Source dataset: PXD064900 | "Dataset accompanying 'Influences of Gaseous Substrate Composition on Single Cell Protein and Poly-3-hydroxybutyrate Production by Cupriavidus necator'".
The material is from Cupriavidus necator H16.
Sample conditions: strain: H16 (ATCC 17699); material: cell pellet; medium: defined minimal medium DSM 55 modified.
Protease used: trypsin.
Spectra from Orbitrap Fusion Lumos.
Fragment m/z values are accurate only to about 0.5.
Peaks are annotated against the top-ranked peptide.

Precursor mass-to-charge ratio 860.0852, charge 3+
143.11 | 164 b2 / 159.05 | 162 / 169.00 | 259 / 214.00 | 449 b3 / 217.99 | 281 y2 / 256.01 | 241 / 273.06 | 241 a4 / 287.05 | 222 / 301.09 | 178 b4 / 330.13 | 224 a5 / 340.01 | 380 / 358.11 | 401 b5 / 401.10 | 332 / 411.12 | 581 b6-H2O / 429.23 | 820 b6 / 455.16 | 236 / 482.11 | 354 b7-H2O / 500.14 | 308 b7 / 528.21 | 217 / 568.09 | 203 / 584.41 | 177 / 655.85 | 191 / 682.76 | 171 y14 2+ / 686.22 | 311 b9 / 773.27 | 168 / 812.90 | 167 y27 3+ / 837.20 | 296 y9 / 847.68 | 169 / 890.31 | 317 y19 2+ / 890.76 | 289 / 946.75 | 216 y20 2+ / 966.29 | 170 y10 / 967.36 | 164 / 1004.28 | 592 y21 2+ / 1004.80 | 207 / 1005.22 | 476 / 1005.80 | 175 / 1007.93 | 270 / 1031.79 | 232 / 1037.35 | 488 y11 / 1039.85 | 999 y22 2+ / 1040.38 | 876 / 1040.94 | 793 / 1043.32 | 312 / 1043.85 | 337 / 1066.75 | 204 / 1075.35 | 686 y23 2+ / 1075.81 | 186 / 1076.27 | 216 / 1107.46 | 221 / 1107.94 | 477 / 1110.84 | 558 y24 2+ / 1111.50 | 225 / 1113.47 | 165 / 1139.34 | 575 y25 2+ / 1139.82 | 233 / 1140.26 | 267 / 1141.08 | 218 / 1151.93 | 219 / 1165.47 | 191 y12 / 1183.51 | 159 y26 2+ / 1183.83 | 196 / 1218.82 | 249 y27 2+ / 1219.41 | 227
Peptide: AAASGAAADLSAAADKAKAEAGSAM[Oxidation]ADAK - confident, 99%
PTMs: oxidation on M25; Explained intensity: 50%; Cleavages seen: 15 of 28; Organism: Cupriavidus necator; Residues whose order the peaks leave open: S11-D15, K16-A17, A21-D27, A28-K29